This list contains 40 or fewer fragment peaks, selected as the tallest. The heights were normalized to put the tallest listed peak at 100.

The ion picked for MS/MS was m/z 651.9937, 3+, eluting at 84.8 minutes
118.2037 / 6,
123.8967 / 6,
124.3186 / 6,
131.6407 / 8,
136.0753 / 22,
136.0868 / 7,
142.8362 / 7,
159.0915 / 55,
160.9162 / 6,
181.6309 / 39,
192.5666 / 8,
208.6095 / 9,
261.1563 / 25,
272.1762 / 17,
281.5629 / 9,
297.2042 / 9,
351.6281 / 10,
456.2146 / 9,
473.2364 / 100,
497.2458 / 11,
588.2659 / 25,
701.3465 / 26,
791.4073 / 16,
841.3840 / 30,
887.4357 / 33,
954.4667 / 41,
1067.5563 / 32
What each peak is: 261.16 (y2 +NK), 473.24 (y4 +PD), 588.27 (y5 +D), 701.35 (y6 +I), 887.44 (y7 +W), 497.25 (b4), 841.38 (b7 +QSE), 954.47 (b8 +L), 1067.56 (b9 +L), 456.21 (y4-NH3), 136.08 (Imm-Y), 159.09 (Imm-W)
Assignment: YPVHQSELLWIDPDNK
Estimated probability: 99%
Modifications: none
Elemental formula: C90H132N22O27
Monoisotopic mass: 1952.9632 Da
Matched intensity: 71%
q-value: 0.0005
Order not shown by the fragments: Y1-H4, Q5-E7, P13-D14, N15-K16

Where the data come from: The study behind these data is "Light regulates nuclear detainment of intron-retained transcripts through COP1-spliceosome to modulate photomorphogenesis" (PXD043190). The sample derives from Arabidopsis thaliana. Sample details: genotype: DCS3 overexpression (HA tag); treatment: immunoprecipitation bait DCS3 (HA tag). The digestion used trypsin. Setup: Orbitrap Fusion, HCD.